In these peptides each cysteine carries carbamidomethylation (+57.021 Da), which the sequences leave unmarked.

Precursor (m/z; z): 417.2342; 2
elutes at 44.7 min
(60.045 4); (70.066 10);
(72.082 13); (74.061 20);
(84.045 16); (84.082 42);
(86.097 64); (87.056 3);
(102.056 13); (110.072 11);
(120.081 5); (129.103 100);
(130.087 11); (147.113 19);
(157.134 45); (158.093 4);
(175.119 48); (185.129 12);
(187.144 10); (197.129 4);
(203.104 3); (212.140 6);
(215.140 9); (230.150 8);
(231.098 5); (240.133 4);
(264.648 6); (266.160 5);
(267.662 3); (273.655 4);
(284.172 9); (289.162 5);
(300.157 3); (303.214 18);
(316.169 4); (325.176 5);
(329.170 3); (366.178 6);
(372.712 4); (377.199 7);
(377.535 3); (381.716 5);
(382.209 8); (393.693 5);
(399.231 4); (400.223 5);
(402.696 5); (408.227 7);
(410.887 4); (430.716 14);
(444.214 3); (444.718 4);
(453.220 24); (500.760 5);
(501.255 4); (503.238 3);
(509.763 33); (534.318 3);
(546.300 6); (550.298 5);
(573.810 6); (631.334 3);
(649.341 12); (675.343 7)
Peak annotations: imm(K-NH3) 84.082, imm(L/I) 86.097, imm(H) 110.072, y1-H2O 129.103, y1-NH3 130.087, y1 147.113, a2 157.134, b2 185.129, y2-H2O 266.160, y4++ 267.662, y2 284.172, b3 300.157, y5-H2O++ 316.169, y5++ 325.176, internal IDH 366.178, y6-H2O++ 372.712, y6++ 381.716, precursor-H2O++ 408.227, internal DHLH 503.238, y4 534.318, b5 550.298, y5-H2O 631.334, y5 649.341
Proposed peptide: AIDHLHK - 0.99
Mods: none
Formula: C37H60N12O10
Intensity explained: 51%
Bonds covered: 5 of 6
Protein match: Anaphase-promoting complex subunit CDC16 (CDC16, P09798)
Measured neutral mass: 832.454 Da
Stretches of unproven order: H4-L5

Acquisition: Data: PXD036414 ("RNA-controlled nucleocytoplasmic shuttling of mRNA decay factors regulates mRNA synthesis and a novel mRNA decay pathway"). The sample material stems from Saccharomyces cerevisiae. The sample: treatment: anti-FLAG pull-down (bait Xrn1-FLAG); extract: SDS-PAGE in-gel tryptic digest. The proteins underwent trypsin digestion. Measured on Q Exactive (HCD).